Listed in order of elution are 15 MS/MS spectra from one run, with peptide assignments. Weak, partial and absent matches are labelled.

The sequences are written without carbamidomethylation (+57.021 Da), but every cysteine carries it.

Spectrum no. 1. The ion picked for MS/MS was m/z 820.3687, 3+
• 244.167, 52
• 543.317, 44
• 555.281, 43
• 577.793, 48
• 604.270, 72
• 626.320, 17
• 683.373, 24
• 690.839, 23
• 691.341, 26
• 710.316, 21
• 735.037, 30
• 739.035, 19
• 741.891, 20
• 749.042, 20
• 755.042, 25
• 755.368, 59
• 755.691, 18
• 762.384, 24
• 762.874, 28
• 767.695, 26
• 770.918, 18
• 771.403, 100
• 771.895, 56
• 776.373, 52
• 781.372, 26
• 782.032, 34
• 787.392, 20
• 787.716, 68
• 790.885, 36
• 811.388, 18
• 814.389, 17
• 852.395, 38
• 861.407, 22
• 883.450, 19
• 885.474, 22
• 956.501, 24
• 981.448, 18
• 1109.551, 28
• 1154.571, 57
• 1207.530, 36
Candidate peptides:
* KSSPKEEVAS(ph)EPEEAAS(ph)PTTPK: leaning
* KSS(ph)PKEEVASEPEEAAS(ph)PTTPK: doubtful
The peaks do not settle the modification site.
Source protein: Nucleolar protein 56 (Nop56, Q9D6Z1)
Species: Mus musculus
Marked peaks, assuming the first: 604.270: y11(2+); 787.716: p-H3PO4(3+); 755.368: b14-H3PO4(2+); 1154.571: b11-H3PO4; 244.167: y2; 577.793: b11-H3PO4(2+); 543.317: y5; 555.281: y11-H3PO4(2+); 852.395: y8; 790.885: b15-H3PO4(2+); 1207.530: y11; 1109.551: y11-H3PO4; 691.341: b13-H3PO4(2+) M+1; 956.501: b9; 683.373: y7-H3PO4; 690.839: b13-H3PO4(2+); 885.474: b8; 710.316: y6; 883.450: y9-H3PO4; 981.448: y9; 626.320: b12-H3PO4(2+)

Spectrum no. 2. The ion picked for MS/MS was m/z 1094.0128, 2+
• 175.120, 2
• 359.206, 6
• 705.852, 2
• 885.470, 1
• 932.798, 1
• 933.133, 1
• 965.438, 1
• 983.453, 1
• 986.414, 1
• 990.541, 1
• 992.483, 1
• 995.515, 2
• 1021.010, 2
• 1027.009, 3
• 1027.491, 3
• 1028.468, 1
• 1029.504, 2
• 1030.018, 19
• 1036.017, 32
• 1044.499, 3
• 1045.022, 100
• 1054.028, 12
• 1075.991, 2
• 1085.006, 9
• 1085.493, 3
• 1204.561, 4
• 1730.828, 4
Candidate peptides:
* RQSSVTSQSQDVASLSS(ph)PSR: tentative
* RQSSVTSQSQDVAS(ph)LSSPSR: doubtful
* RQSSVTSQSQDVASLS(ph)SPSR: doubtful
The peaks do not settle the modification site.
Marked peaks, assuming the first: 1045.022: p-H3PO4(2+); 1085.006: p-H2O(2+); 359.206: y3; 1204.561: b11; 1730.828: b17-H3PO4; 1085.493: p-NH3(2+); 175.120: y1; 885.470: y9-H3PO4; 965.438: y9-H2O; 983.453: y9

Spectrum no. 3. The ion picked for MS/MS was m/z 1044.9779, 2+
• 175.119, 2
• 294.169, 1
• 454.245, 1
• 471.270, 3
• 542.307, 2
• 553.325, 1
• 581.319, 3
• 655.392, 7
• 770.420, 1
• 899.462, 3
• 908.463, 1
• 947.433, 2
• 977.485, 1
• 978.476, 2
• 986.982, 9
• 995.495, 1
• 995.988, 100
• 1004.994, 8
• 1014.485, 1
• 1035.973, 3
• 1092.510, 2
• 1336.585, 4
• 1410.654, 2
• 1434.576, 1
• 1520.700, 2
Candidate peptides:
* RHSSLPTES(ph)DEDIAPAQR: confident
Chemical formula: C82H134N27O35P
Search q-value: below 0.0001
Source protein: AP-3 complex subunit delta-1 (Ap3d1, O54774)
Species: Mus musculus
Marked peaks: 995.988: p-H3PO4(2+); 655.392: y6; 1336.585: b12-H3PO4; 899.462: y8; 581.319: b5; 471.270: y4; 1035.973: p-H2O(2+); 1092.510: b10-H3PO4; 542.307: y5; 1520.700: b14-H3PO4; 1410.654: y13-H3PO4; 175.119: y1; 908.463: b8; 454.245: y4-NH3; 294.169: b2; 770.420: y7; 553.325: a5; 977.485: b9-H3PO4; 1014.485: y9

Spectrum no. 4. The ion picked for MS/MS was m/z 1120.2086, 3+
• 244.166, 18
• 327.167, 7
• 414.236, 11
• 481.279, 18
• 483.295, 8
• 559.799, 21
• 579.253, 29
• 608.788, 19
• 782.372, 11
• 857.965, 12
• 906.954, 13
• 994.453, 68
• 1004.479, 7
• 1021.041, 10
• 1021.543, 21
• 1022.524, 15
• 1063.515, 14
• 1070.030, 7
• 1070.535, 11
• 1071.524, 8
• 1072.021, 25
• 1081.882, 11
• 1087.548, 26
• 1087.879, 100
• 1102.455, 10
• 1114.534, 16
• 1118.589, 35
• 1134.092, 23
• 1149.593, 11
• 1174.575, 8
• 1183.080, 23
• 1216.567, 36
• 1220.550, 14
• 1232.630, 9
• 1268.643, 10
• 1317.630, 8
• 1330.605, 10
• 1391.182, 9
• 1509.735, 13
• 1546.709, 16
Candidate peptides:
* (pyro)-QEAPSTKGPDPEPTQPGTVKNPPEAATAPAS(ph)PK: fairly confident
Chemical formula: C142H225N38O54P
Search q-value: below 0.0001
Source protein: Neural cell adhesion molecule 1 (Ncam1, P13595)
Species: Mus musculus
Marked peaks: 994.453: b10; 1216.567: y12; 1118.589: y12-H3PO4; 579.253: y5; 1087.548: p-H3PO4(3+); 1072.021: b21(2+); 1183.080: y23(2+); 1134.092: y23-H3PO4(2+); 559.799: y12-H3PO4(2+); 1021.543: y11-H3PO4; 608.788: y12(2+); 481.279: y5-H3PO4; 244.166: y2; 1546.709: b15; 1114.534: p-NH3(3+); 1220.550: b12; 1063.515: b21-NH3(2+); 906.954: y18(2+); 857.965: y18-H3PO4(2+); 782.372: b8; 414.236: internal PSTK; 1070.535: y21(2+) M+1; 1330.605: y13; 1021.041: y21-H3PO4(2+); 1268.643: y26-H3PO4(2+); 1232.630: y13-H3PO4; 483.295: internal PGTVK; 1317.630: y26(2+); 1174.575: y23-NH3(2+); 1070.030: y21(2+); 327.167: internal PTQ

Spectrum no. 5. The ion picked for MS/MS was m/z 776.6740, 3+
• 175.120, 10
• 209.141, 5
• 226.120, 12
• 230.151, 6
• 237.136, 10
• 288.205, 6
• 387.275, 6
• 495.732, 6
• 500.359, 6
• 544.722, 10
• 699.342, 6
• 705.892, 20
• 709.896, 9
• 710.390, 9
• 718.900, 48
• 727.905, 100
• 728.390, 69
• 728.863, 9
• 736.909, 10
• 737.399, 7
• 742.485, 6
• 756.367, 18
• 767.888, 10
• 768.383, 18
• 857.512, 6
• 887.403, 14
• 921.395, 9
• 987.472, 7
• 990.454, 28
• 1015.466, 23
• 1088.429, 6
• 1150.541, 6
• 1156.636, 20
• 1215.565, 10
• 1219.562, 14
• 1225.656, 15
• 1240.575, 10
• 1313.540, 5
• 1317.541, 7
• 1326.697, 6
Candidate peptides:
* DRTAPSAGMQPQPSLCS(ph)SAMR: tentative
* DRTAPSAGMQPQPSLCSS(ph)AMR: doubtful
* DRTAPSAGMQPQPS(ph)LCSSAMR: doubtful
The peaks do not settle the modification site.
Source protein: calcium/calmodulin-dependent protein kinase (Camk2g, A0A2I3BQP6)
Species: Mus musculus
Marked peaks, assuming the first: 990.454: y9-H3PO4; 1015.466: b10; 756.367: b8; 887.403: b9; 1215.565: y11-H3PO4; 175.120: y1; 1240.575: b12; 544.722: y9(2+); 987.472: a10; 1088.429: y9; 699.342: b7; 495.732: y9-H3PO4(2+); 1313.540: y11

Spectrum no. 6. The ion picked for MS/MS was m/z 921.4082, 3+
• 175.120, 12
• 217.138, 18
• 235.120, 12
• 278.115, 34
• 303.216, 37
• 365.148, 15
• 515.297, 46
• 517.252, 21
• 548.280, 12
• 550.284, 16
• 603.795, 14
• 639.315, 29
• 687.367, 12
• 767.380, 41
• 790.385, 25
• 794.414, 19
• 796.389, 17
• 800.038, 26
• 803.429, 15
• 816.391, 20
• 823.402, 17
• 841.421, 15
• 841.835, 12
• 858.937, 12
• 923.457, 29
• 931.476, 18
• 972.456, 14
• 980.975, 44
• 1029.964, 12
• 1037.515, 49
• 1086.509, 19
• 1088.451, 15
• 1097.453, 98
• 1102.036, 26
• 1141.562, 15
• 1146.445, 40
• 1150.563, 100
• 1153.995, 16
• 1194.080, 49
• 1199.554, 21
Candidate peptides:
* YNSPELDEEGYS(ph)IRPEEPGSTKGK: leaning
* YNSPELDEEGYSIRPEEPGS(ph)TKGK: doubtful
* YNSPELDEEGYSIRPEEPGST(ph)KGK: doubtful
The peaks do not settle the modification site.
Source protein: SH3-containing GRB2-like protein 3-interacting protein 1 (Sgip1, Q8VD37)
Species: Mus musculus
Marked peaks, assuming the first: 1150.563: y21-H3PO4(2+); 1194.080: y22-H3PO4(2+); 1037.515: y19-H3PO4(2+); 980.975: y18-H3PO4(2+); 278.115: b2; 923.457: y17-H3PO4(2+); 800.038: y21(3+); 1102.036: y20-H3PO4(2+); 1199.554: y21(2+); 1086.509: y19(2+); 794.414: y15-H3PO4(2+); 365.148: b3; 803.429: y8; 972.456: y17(2+); 1029.964: y18(2+); 858.937: y16-H3PO4(2+)

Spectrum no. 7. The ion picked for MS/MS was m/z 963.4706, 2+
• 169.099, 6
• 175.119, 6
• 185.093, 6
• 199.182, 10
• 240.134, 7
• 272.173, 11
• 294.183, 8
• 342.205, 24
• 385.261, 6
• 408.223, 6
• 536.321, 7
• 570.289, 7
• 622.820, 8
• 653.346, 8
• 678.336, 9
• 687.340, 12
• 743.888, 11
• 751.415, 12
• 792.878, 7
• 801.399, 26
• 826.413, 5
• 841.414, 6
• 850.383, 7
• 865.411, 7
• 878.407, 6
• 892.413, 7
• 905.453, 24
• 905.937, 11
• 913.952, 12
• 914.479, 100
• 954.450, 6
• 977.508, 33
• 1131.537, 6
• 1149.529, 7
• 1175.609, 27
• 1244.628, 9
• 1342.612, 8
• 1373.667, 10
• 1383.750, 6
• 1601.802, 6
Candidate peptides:
* LIDLES(ph)PTPESQKNFK: confident
Chemical formula: C82H133N20O31P
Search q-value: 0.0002
Source protein: Signal-induced proliferation-associated 1-like protein 1 (Sipa1l1, Q8C0T5)
Species: Mus musculus
Marked peaks: 914.479: p-H3PO4(2+); 977.508: y8; 1175.609: y10; 801.399: y14-H3PO4(2+); 342.205: b3; 687.340: y12-H3PO4(2+); 751.415: y6; 743.888: y13-H3PO4(2+); 1373.667: y12-H3PO4; 199.182: a2; 1244.628: y11-H3PO4; 653.346: b6-H3PO4; 622.820: y11-H3PO4(2+); 1342.612: y11; 294.183: y2; 850.383: y14(2+); 536.321: y4; 570.289: internal PESQK; 792.878: y13(2+); 408.223: y3; 1601.802: y14-H3PO4

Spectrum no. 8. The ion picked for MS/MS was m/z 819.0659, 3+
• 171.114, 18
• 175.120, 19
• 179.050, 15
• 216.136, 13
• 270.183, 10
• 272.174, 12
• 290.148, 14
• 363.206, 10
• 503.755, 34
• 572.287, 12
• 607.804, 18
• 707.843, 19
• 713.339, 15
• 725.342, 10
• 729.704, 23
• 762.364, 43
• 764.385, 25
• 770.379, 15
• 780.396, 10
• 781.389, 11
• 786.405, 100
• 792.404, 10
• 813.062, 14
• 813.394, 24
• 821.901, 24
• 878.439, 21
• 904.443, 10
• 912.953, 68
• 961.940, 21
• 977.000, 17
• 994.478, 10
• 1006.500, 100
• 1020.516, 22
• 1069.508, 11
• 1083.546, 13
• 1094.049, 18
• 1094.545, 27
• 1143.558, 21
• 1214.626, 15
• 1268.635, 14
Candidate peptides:
* AVFSKS(ph)LDIAEAHPQFSKEDR: confident
Chemical formula: C105H164N29O37P
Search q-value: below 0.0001
Source protein: BR serine/threonine kinase 2 (Brsk2, G3UWV4)
Species: Mus musculus
Marked peaks: 786.405: p-H3PO4(3+); 1006.500: y8; 912.953: y16-H3PO4(2+); 762.364: y19(3+); 503.755: y8(2+); 1094.545: b10-H2O; 764.385: y13(2+); 813.394: b7; 821.901: y14(2+); 1020.516: y18-H3PO4(2+); 1143.558: y9; 961.940: y16(2+); 878.439: y15(2+); 175.120: y1; 707.843: y12(2+); 607.804: y10(2+); 1094.049: y19-H3PO4(2+); 171.114: b2; 977.000: y17-H3PO4(2+); 713.339: y18(3+); 290.148: y2; 813.062: p-H2O(3+); 216.136: internal SK; 572.287: y9(2+); 1069.508: y18(2+); 781.389: y6; 725.342: b13(2+); 363.206: internal FSK

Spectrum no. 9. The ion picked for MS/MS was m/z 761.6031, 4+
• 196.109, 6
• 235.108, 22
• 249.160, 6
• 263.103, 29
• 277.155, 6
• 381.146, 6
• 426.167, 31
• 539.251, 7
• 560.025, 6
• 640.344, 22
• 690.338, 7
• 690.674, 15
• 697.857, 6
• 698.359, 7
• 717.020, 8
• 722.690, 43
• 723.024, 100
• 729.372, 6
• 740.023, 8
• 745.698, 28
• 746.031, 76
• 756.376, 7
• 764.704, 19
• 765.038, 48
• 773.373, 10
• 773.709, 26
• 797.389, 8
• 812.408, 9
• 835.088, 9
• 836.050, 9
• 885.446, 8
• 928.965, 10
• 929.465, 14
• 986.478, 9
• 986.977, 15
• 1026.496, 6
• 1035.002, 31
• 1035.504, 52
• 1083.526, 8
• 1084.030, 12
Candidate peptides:
* DFYLATS(ph)PPDSFLDDHHLTRPHPER: leaning
* DFYLAT(ph)SPPDSFLDDHHLTRPHPER: doubtful
The peaks do not settle the modification site.
Source protein: 5'-AMP-activated protein kinase catalytic subunit alpha-1 (Prkaa1, Q5EG47)
Species: Mus musculus
Marked peaks, assuming the first: 723.024: y18(3+) M+1; 1035.504: y17(2+) M+1; 722.690: y18(3+); 426.167: b3; 1035.002: y17(2+); 263.103: b2; 235.108: a2; 640.344: y10(2+); 690.674: y17(3+) M+1; 986.977: y16(2+) M+1; 929.465: y15(2+) M+1; 1084.030: y18(2+) M+1; 928.965: y15(2+); 836.050: b21(3+); 986.478: y16(2+); 885.446: y14(2+); 1083.526: y18(2+); 539.251: b4; 698.359: y11(2+) M+1; 690.338: y17(3+); 1026.496: y17-NH3(2+); 697.857: y11(2+)

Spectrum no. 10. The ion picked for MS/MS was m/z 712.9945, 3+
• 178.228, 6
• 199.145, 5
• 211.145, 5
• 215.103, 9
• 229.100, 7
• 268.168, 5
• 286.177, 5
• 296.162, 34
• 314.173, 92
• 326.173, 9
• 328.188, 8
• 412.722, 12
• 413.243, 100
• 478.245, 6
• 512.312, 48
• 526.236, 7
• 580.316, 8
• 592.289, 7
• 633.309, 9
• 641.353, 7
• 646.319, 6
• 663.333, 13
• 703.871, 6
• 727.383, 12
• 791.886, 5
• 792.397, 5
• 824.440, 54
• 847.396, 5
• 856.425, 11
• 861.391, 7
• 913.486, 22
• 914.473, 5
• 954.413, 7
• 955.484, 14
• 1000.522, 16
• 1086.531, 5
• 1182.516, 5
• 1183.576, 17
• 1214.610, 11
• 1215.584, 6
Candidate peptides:
* S(ph)KSGSGLQEPMMPFGASAFK: leaning
* SKS(ph)GSGLQEPMMPFGASAFK: doubtful
* SKSGS(ph)GLQEPMMPFGASAFK: doubtful
The peaks do not settle the modification site.
Source protein: Serine/threonine-protein kinase PAK 5 (Pak5, Q8C015)
Species: Mus musculus
Marked peaks, assuming the first: 824.440: y8; 1183.576: y11; 955.484: y9; 412.722: y8(2+); 727.383: y7; 856.425: b9-H3PO4; 580.316: y6; 954.413: b9; 526.236: b10(2+); 592.289: y11(2+); 478.245: y9(2+); 1182.516: b11; 1086.531: y10

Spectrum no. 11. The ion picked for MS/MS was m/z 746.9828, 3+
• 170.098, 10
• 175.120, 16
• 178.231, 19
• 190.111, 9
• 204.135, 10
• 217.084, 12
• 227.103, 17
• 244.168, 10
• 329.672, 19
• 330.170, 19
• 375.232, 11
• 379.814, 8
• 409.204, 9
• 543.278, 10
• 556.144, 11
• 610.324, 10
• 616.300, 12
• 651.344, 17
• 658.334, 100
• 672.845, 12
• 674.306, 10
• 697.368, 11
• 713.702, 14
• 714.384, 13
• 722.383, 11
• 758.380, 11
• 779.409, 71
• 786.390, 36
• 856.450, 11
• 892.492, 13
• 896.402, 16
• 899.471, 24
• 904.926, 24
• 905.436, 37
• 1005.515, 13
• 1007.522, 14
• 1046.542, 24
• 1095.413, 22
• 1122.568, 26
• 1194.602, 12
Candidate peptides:
* LS(ph)DCSDYSGQFLQPEAWR: tentative
* LSDCSDYS(ph)GQFLQPEAWR: doubtful
* LSDCS(ph)DYSGQFLQPEAWR: doubtful
The peaks do not settle the modification site.
Source protein: Voltage-dependent calcium channel gamma-7 subunit (Cacng7, P62956)
Species: Mus musculus
Marked peaks, assuming the first: 658.334: y5; 786.390: y6; 899.471: y7; 1046.542: y8; 1095.413: b10-H3PO4; 329.672: y5(2+); 175.120: y1; 556.144: b4; 543.278: y4-H2O

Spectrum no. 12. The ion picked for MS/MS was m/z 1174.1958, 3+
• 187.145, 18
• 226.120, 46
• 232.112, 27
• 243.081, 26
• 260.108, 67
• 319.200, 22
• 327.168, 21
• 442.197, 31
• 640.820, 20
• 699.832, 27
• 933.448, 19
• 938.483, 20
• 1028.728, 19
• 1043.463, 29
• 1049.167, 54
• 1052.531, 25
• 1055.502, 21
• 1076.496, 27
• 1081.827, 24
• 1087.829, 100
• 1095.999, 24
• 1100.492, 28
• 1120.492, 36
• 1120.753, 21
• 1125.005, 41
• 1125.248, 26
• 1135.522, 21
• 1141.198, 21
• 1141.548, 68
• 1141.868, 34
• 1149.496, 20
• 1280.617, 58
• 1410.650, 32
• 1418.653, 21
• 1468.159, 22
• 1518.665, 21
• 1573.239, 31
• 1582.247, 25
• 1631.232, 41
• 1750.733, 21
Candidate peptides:
* VCPQTDAENATDNKLISESS(ph)PMNEFETLTAK: tentative
* VCPQTDAENATDNKLISES(ph)SPMNEFETLTAK: doubtful
* VCPQTDAENATDNKLIS(ph)ESSPMNEFETLTAK: doubtful
The peaks do not settle the modification site.
Source protein: Kinesin-like protein KIF21A (Kif21a, Q9QXL2)
Species: Mus musculus
Marked peaks, assuming the first: 1087.829: y29(3+); 1141.548: p-H3PO4(3+); 260.108: b2; 1280.617: y11; 226.120: internal PQ; 1631.232: y29(2+); 1410.650: y25(2+); 442.197: internal PQTD; 232.112: a2; 1582.247: y29-H3PO4(2+); 1052.531: y9; 1468.159: y26(2+); 319.200: y3; 327.168: internal PQT; 1518.665: y27(2+); 1750.733: y15; 938.483: y8; 640.820: y11(2+)

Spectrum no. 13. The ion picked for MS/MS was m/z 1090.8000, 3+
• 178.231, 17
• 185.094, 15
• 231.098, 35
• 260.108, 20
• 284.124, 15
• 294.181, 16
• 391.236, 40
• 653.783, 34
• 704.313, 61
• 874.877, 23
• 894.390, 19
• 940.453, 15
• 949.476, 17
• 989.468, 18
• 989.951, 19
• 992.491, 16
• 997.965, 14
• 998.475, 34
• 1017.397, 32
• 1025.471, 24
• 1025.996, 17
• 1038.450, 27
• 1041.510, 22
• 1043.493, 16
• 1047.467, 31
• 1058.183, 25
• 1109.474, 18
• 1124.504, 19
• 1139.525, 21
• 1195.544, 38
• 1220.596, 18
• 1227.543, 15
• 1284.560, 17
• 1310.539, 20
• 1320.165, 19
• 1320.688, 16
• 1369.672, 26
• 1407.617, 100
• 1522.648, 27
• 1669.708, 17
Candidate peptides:
* MQES(ph)PKLSQQSYNFDPDACEESLDPFK: fairly confident
Chemical formula: C137H205N34O53PS2
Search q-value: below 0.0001
Source protein: Transforming acidic coiled-coil-containing protein 2 (Tacc2, Q9JJG0)
Species: Mus musculus
Marked peaks: 1407.617: y12; 704.313: y12(2+); 391.236: y3; 1195.544: y10; 653.783: b11-H2O(2+); 1522.648: y13; 874.877: b14(2+); 260.108: b2; 1124.504: y9; 894.390: b7; 1109.474: b9; 1669.708: y14; 294.181: y2; 284.124: internal PDA

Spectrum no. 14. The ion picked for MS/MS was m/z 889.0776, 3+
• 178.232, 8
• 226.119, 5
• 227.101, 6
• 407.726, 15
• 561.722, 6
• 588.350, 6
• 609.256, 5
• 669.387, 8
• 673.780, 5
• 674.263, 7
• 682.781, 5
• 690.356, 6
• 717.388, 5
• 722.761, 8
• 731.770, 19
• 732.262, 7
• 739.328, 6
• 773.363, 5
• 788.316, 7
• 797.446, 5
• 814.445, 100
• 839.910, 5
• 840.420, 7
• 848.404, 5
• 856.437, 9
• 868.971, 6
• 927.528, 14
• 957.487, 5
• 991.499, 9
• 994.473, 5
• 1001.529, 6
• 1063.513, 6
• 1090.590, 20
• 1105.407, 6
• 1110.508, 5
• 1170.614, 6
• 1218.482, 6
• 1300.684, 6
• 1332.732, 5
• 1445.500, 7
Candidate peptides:
* QNS(ph)ATERADS(ph)IEIYIPEAQTRL: tentative
* QNSAT(ph)ERADS(ph)IEIYIPEAQTRL: doubtful
* QNS(ph)AT(ph)ERADSIEIYIPEAQTRL: doubtful
The peaks do not settle the modification site.
Source protein: Disks large-associated protein 2 (Dlgap2, Q8BJ42)
Species: Mus musculus
Marked peaks, assuming the first: 814.445: y7; 1090.590: y9; 731.770: b12(2+); 407.726: y7(2+); 927.528: y8; 722.761: b12-H2O(2+); 1445.500: b12-NH3; 788.316: b13(2+); 739.328: b13-H3PO4(2+); 561.722: b10-H3PO4(2+); 227.101: internal PE; 588.350: y5; 682.781: b12-H3PO4(2+); 1332.732: y11; 717.388: y6

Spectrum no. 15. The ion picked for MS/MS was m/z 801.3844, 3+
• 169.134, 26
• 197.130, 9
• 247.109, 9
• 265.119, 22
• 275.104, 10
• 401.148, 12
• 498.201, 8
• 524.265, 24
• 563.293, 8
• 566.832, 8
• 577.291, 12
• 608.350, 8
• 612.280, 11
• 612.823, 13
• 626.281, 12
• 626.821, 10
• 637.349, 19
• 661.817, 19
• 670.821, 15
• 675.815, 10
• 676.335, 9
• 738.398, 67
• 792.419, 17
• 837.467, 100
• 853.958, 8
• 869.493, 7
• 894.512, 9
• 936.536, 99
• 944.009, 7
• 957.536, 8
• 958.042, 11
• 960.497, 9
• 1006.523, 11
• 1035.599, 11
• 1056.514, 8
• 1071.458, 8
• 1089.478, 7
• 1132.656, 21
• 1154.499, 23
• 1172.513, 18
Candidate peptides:
* EYGS(ph)PLKAYT(ph)PVVVTLWYR: fairly confident
Chemical formula: C108H162N24O34P2
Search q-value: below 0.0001
Source protein: Cyclin-dependent kinase 11B (Cdk11b, P24788)
Species: Mus musculus
Marked peaks: 837.467: y6; 936.536: y7; 738.398: y5; 169.134: internal PV-CO; 524.265: y3; 265.119: a2; 1132.656: y9; 637.349: y4; 1172.513: b10-H3PO4; 1006.523: y17-H3PO4(2+); 1035.599: y8; 275.104: b2-H2O; 894.512: y15-H3PO4(2+); 197.130: internal PV; 1071.458: b9-H2O; 566.832: y9(2+); 608.350: y10-H3PO4(2+); 1089.478: b9

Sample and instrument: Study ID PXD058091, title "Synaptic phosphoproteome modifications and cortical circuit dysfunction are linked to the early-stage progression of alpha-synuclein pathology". Species of origin: Mus musculus. Proteins were subjected to digestion with trypsin. Spectra from Orbitrap Fusion Lumos, fragmentation method HCD.